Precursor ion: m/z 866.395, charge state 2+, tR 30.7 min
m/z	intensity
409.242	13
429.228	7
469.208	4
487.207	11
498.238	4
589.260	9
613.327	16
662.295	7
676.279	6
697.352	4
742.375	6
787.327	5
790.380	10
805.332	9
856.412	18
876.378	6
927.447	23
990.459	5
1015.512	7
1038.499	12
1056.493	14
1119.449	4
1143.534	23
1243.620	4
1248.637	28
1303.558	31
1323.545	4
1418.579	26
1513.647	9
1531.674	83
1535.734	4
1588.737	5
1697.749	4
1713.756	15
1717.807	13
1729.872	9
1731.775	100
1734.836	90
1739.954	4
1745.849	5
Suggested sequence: SILDC(+57.02)SEANEGFYVK
Probability: 99%
Modified residues: carbamidomethylation on C5 | Calculated mass: 1730.7822 Da | Matched intensity: 64% | Bonds covered: 10 of 14 | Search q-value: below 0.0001 | Protein: Glucosamine 6-phosphate N-acetyltransferase (PDIGIT_LOCUS1484, A0A9W4U2Y5) | Location: 146-160
Matched peaks: y3 = 409.242, b4 = 429.228, b5 = 589.260, y5 = 613.327, b6 = 676.279, y6 = 742.375, b7-H2O = 787.327, b7 = 805.332, y7 = 856.412, b8 = 876.378, y8 = 927.447, y9-H2O = 1038.499, y9 = 1056.493, b10 = 1119.449, y10 = 1143.534, y11 = 1303.558, b12 = 1323.545, y12 = 1418.579, y13-H2O = 1513.647, y13 = 1531.674, precursor = 1731.775

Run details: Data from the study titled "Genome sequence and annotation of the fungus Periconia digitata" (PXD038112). Organism(s): Periconia digitata. Sample details: strain: Y3 (CNCM I-4278); material: mycelium. The peptides come from proteins digested with trypsin. Run on timsTOF Pro.